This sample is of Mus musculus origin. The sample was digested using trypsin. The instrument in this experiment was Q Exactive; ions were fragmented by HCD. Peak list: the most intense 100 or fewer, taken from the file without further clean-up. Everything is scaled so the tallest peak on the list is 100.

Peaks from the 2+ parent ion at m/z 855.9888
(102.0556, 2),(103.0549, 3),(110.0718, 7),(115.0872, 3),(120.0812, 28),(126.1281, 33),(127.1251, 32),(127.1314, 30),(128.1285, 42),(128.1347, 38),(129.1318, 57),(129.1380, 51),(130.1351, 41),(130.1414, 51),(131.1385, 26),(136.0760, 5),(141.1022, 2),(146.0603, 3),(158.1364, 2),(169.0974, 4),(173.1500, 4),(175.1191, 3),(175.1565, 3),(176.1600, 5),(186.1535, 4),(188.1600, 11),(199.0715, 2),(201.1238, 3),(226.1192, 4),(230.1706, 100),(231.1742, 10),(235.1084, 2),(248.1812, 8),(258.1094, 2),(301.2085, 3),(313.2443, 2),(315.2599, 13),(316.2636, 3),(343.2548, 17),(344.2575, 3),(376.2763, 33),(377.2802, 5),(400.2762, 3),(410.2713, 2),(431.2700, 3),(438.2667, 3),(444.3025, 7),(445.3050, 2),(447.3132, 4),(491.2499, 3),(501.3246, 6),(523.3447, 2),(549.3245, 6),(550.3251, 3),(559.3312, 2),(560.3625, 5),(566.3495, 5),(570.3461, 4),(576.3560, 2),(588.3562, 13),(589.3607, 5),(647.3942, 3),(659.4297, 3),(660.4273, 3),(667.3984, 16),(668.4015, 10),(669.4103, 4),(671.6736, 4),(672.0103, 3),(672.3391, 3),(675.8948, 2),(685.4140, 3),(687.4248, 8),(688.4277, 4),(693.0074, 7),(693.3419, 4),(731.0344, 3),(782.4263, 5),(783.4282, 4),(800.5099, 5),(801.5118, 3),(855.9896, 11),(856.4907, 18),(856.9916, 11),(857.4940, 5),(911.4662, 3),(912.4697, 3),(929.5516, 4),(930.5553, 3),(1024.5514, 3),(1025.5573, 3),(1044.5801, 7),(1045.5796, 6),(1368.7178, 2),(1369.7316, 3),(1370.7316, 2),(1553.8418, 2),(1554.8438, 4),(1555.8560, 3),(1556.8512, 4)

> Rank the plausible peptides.
[+229.1629]-LTGSVLEDTW[+3.9949]K[+229.1629] 90%

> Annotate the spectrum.
102.0556 → imm. E
126.1281 → reporter
127.1251 → reporter
127.1314 → reporter
128.1285 → reporter
128.1347 → reporter
129.1318 → reporter
129.1380 → reporter
130.1351 → reporter
130.1414 → reporter
131.1385 → reporter
230.1706 → tag ion
231.1742 → tag ion+i
315.2599 → a1
316.2636 → a1+i
343.2548 → b1
344.2575 → b1+i
376.2763 → y1
377.2802 → y1+i
444.3025 → b2
445.3050 → b2+i
501.3246 → b3
549.3245 → y2-NH3
550.3251 → y2-NH3+i
560.3625 → a4
566.3495 → y2
570.3461 → b4-H2O
588.3562 → b4
589.3607 → b4+i
659.4297 → a5
660.4273 → a5+i
667.3984 → y3
668.4015 → y3+i
669.4103 → y3+2i
687.4248 → b5
688.4277 → b5+i
782.4263 → y4
783.4282 → y4+i
800.5099 → b6
801.5118 → b6+i
855.9896 → parent^2
856.4907 → parent^2+i
856.9916 → parent^2+2i
857.4940 → parent^2+3i
911.4662 → y5
912.4697 → y5+i
929.5516 → b7
930.5553 → b7+i
1024.5514 → y6
1025.5573 → y6+i
1044.5801 → b8
1045.5796 → b8+i
1368.7178 → y10
1369.7316 → y10+i
1370.7316 → y10+2i